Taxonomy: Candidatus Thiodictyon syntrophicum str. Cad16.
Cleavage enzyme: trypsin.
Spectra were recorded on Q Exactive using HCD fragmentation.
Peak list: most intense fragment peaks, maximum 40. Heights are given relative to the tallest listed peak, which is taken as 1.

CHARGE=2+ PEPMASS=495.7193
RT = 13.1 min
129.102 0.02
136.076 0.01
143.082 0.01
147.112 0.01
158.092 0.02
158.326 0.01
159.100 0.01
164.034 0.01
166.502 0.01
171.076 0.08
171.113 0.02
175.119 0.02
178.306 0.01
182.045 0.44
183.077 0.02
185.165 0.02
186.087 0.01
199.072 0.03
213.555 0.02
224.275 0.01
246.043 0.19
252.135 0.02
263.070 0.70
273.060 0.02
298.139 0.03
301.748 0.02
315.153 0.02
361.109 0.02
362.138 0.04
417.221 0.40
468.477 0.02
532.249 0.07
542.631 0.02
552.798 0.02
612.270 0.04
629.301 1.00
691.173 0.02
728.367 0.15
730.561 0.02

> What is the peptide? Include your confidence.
{"DM(+15.99)VPDGQGR": "99%"}

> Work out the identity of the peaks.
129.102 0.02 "?"
136.076 0.01 "?"
143.082 0.01 "?"
147.112 0.01 "?"
158.092 0.02 "y1-NH3+"
158.326 0.01 "?"
159.100 0.01 "?"
164.034 0.01 "?"
166.502 0.01 "?"
171.076 0.08 "?"
171.113 0.02 "?"
175.119 0.02 "y1+"
178.306 0.01 "?"
182.045 0.44 "?"
183.077 0.02 "?"
185.165 0.02 "?"
186.087 0.01 "internal GQ"
199.072 0.03 "b2-CH4SO+"
213.555 0.02 "?"
224.275 0.01 "?"
246.043 0.19 "?"
252.135 0.02 "?"
263.070 0.70 "b2+"
273.060 0.02 "?"
298.139 0.03 "b3-CH4SO+"
301.748 0.02 "?"
315.153 0.02 "y6++"
361.109 0.02 "?"
362.138 0.04 "b3+"
417.221 0.40 "y4+"
468.477 0.02 "?"
532.249 0.07 "y5+"
542.631 0.02 "?"
552.798 0.02 "?"
612.270 0.04 "y6-NH3+"
629.301 1.00 "y6+"
691.173 0.02 "?"
728.367 0.15 "y7+"
730.561 0.02 "?"

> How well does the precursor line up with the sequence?
The theoretical m/z is 495.7191, which gives an error of +0.4 ppm.

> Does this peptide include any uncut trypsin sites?
It has none.

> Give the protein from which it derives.
Large ribosomal subunit assembly factor BipA (bipA, A0A2K8UGC1), residues 428 to 436.

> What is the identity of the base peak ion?
The ion y6+ accounts for m/z 629.301: the last 6 residues (PDGQGR), charge 1+.